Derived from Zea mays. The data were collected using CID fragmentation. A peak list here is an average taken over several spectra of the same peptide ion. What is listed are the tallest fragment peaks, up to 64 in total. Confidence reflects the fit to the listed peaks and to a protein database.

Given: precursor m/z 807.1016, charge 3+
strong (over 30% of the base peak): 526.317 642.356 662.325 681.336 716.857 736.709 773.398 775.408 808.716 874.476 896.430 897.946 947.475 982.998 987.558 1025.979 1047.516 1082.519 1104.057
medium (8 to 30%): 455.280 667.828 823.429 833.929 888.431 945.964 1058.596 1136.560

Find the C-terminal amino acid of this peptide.
Lysine, i.e. K.

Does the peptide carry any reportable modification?
No, none.

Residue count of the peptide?
22 residues in total.

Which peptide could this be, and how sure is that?
VLIEAVENHMPQAIVIDEIGTK
ID confidence: confident, 99%

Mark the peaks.
662.325 [y_6] | 775.408 [y_7] | 874.476 [y_8] | 987.558 [y_9] | 1058.596 [y_10] | 642.356 [y_12++] | 897.946 [y_16++] | 947.475 [y_17++] | 982.998 [y_18++] | 1047.516 [y_19++] | 1104.057 [y_20++] | 455.280 [b_4] | 526.317 [b_5] | 1136.560 [b_10] | 681.336 [b_12++] | 716.857 [b_13++] | 773.398 [b_14++]

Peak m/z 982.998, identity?
The peak at m/z 982.998 is assigned to y_18++, which represents the last 18 residues (AVENHMPQAIVIDEIGTK), charge 2+.

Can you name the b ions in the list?
b4, b5, b10, b12, b13 and b14.

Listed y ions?
y6, y7, y8, y9, y10, y12, y16, y17, y18, y19 and y20.